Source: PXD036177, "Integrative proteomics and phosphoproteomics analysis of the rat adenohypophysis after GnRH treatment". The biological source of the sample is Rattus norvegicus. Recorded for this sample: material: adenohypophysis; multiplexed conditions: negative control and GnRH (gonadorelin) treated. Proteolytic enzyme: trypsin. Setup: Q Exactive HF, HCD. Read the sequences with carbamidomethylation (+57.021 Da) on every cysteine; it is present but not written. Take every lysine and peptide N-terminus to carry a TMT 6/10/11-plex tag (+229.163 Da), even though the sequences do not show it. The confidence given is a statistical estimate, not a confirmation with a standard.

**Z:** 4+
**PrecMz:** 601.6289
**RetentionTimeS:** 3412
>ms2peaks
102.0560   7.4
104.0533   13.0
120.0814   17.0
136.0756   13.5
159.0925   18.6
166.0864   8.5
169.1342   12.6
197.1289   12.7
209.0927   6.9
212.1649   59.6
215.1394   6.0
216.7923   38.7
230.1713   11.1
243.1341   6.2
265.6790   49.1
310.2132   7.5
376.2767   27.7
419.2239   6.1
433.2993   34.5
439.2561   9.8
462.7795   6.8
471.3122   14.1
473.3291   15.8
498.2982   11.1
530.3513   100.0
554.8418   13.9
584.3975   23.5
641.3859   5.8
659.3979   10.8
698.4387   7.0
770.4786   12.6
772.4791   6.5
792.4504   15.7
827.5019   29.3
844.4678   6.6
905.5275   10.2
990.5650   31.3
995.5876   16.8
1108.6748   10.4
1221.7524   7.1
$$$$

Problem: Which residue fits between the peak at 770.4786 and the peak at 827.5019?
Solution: Taking the difference yields 57.0233, in agreement with glycine (G), residue mass 57.0215.

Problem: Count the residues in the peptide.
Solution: The peptide is 18 residues long.

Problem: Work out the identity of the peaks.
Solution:
376.2767	y1
433.2993	y2
530.3513	y3
265.6790	y3(2+)
659.3979	y4
772.4791	y5
471.3122	b2
584.3975	b3
770.4786	b4
827.5019	b5
995.5876	b7
1108.6748	b8
1221.7524	b9
641.3859	y4-H2O
169.1342	int(PV-CO)
197.1289	int(PV)
215.1394	int(IT)
243.1341	int(LE)
310.2132	int(PVL)
439.2561	int(PVLE)
102.0560	Imm-E
159.0925	Imm-W
230.1713	intact tag

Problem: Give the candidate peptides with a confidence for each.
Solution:
1. QLLWGPALLITPVLEPGK | high

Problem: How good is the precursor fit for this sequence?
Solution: The m/z calculates to 601.6249, so the error is +6.6 ppm.

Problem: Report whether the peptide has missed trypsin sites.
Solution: No missed sites.